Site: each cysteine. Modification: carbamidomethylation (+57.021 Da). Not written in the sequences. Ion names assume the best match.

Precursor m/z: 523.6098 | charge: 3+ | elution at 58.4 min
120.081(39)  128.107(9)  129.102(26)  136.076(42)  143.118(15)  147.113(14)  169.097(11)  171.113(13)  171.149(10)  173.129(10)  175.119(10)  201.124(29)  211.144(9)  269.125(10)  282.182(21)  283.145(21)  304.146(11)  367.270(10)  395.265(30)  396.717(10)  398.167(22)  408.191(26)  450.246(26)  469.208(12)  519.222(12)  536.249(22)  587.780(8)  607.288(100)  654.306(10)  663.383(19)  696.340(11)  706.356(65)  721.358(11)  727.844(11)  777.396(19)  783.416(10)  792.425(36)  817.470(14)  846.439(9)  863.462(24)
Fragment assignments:
| m/z | ion |
|---|---|
| 147.113 | y1 |
| 408.191 | y3 |
| 536.249 | y4 |
| 607.288 | y5 |
| 304.146 | y5++ |
| 706.356 | y6 |
| 777.396 | y7 |
| 587.780 | y11++ |
| 169.097 | b2 |
| 282.182 | b3 |
| 395.265 | b4 |
| 663.383 | b7 |
| 792.425 | b8 |
| 863.462 | b9 |
| 129.102 | y1-H2O |
| 519.222 | y4-NH3 |
| 846.439 | b9-NH3 |
| 367.270 | a4 |
| 143.118 | internal AV-CO |
| 171.113 | internal AV |
| 211.144 | internal PI |
| 269.125 | internal PGN |
| 398.167 | internal PGNE |
| 469.208 | internal PGNEA |
Interpretation: APILPGNEAVAQCTK
Reliability: almost certain
Mods: only the fixed ones
Error: +3.0 ppm
Matched intensity: 67%
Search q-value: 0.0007
Residues whose order the peaks leave open: A1-P2, P5-N7, C13-T14

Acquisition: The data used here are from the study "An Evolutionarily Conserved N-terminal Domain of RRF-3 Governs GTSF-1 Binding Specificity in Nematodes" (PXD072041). Organisms in this study: Caenorhabditis briggsae and Pristionchus pacificus. The study tests whether the nematode GTSF-1 binds the RNA-dependent RNA polymerase RRF-3, rather than PIWI, across nematode species, and maps the binding domain. Immunoprecipitation with mass spectrometry of GTSF-1 from gravid adult lysates of C. briggsae and P. pacificus was compared with rabbit IgG control pull-downs or gtsf-1 deletion animals, with 4 biological replicates. Experimental condition: material: whole animals (gravid adults); genotype: wild type; treatment: IgG control (rabbit IgG); time: adult; extract: immunoprecipitation. The digest was prepared with trypsin. Instrument: Q Exactive Plus (fragmentation by HCD).